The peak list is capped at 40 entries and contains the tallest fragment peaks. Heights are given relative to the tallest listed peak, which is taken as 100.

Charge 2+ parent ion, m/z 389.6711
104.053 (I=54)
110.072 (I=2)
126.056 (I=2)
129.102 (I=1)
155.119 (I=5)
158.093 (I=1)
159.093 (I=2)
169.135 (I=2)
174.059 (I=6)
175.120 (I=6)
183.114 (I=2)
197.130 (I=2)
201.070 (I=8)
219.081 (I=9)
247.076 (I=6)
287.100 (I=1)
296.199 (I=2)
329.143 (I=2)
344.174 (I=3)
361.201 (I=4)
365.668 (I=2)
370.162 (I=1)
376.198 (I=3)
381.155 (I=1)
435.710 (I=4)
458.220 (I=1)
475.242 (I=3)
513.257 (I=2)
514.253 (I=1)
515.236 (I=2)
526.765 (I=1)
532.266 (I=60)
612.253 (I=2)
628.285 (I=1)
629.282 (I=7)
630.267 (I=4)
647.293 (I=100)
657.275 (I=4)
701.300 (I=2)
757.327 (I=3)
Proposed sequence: MDGNWR (near certain)
Modified residues: none
Calculated mass: 777.3228 Da
Bonds covered: 5 of 5
Precursor neutral mass: 777.328 Da
Annotated peaks: 104.053 (imm. M); 158.093 (y1-17); 159.093 (imm. W); 175.120 (y1); 219.081 (a2); 247.076 (b2); 287.100 (int DGN); 344.174 (y2-17); 361.201 (y2); 381.155 (precursor-17^2); 458.220 (y3-17); 475.242 (y3); 514.253 (y4-18); 515.236 (y4-17); 532.266 (y4); 629.282 (y5-18); 630.267 (y5-17); 647.293 (y5)

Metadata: Source organism: Homo sapiens. The proteins underwent trypsin digestion. The experiment used HCD for fragmentation.